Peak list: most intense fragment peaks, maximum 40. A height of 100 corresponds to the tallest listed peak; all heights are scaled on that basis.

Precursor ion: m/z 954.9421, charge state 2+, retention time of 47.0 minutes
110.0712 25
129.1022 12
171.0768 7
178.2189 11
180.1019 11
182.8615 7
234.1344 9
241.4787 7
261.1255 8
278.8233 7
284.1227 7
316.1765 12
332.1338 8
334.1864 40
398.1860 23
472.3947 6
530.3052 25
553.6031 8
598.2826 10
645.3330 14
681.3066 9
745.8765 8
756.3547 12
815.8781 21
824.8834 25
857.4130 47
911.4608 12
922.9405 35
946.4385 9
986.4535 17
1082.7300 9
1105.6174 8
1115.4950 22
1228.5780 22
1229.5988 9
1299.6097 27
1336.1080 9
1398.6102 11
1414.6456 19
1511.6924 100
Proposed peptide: LM(ox)HPDALEEPDDQNRI (99%)
Modified residues: oxidation on M2; Elemental formula: C79H125N23O30S; Calculated mass: 1907.8683 Da; Error: +0.7 ppm; Matched intensity: 74%; Protein match: Low affinity immunoglobulin gamma Fc region receptor II-b (FCGR2B, P31994); Position in protein: 295-310; Neutral mass: 1907.870 Da; Residues the ladder does not order: L1-M2, P10-D11, Q13-I16
Ions assigned:
110.0712 → H immonium
261.1255 → b_2
284.1227 → PDA internal
334.1864 → b_3-CH4SO
398.1860 → b_3
530.3052 → y_4
645.3330 → y_5
681.3066 → b_6
756.3547 → y_13 2+
815.8781 → y_14-H2O 2+
824.8834 → y_14 2+
857.4130 → y_7
922.9405 → precursor-CH4SO 2+
946.4385 → precursor-NH3 2+
986.4535 → y_8
1115.4950 → y_9
1228.5780 → y_10
1299.6097 → y_11
1414.6456 → y_12
1511.6924 → y_13

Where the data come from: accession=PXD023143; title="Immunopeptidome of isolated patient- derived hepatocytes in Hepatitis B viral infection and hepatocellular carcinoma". The specimen is from Homo sapiens. Sample conditions: extract: HLA-I bound peptides (immunoprecipitation). Enzyme: none (no digestion step). Spectra were acquired by HCD fragmentation; the instrument was Orbitrap Fusion Lumos.